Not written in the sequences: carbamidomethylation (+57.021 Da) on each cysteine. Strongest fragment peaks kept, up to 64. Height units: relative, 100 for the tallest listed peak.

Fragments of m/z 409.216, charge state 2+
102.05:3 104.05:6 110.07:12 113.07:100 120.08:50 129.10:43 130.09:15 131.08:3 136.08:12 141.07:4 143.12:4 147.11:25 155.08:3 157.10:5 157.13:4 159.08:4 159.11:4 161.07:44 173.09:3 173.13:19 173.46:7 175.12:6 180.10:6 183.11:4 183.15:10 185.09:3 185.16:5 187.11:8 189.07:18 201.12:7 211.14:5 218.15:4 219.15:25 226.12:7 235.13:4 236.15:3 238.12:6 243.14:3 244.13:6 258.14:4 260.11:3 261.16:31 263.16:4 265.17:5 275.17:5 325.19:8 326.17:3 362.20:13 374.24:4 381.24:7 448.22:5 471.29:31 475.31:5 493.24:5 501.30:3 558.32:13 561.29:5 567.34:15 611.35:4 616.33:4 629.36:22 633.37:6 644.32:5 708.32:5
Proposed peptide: GMASPINK (confidence 0.99)
Mods: none; Theoretical neutral mass: 816.4164 Da; Bonds covered: 6 of 7; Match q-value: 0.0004
Peak assignments:
102.05 3 unassigned
104.05 6 imm M
110.07 12 unassigned
113.07 100 unassigned
120.08 50 unassigned
129.10 43 y1-H2O
130.09 15 y1-NH3
131.08 3 unassigned
136.08 12 unassigned
141.07 4 unassigned
143.12 4 unassigned
147.11 25 y1
155.08 3 unassigned
157.10 5 unassigned
157.13 4 unassigned
159.08 4 unassigned
159.11 4 unassigned
161.07 44 a2
173.09 3 unassigned
173.13 19 unassigned
173.46 7 unassigned
175.12 6 unassigned
180.10 6 unassigned
183.11 4 unassigned
183.15 10 unassigned
185.09 3 unassigned
185.16 5 unassigned
187.11 8 unassigned
189.07 18 b2
201.12 7 unassigned
211.14 5 unassigned
218.15 4 unassigned
219.15 25 unassigned
226.12 7 unassigned
235.13 4 unassigned
236.15 3 y4++
238.12 6 unassigned
243.14 3 y2-H2O
244.13 6 y2-NH3
258.14 4 unassigned
260.11 3 b3
261.16 31 y2
263.16 4 unassigned
265.17 5 unassigned
275.17 5 unassigned
325.19 8 int. PIN
326.17 3 unassigned
362.20 13 unassigned
374.24 4 y3
381.24 7 unassigned
448.22 5 unassigned
471.29 31 y4
475.31 5 unassigned
493.24 5 unassigned
501.30 3 unassigned
558.32 13 y5
561.29 5 unassigned
567.34 15 unassigned
611.35 4 y6-H2O
616.33 4 unassigned
629.36 22 y6
633.37 6 unassigned
644.32 5 unassigned
708.32 5 unassigned

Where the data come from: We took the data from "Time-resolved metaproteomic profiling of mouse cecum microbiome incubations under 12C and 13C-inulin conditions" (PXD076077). Protease: trypsin. Mass spectrometer: Orbitrap Fusion. Fragmentation method: HCD.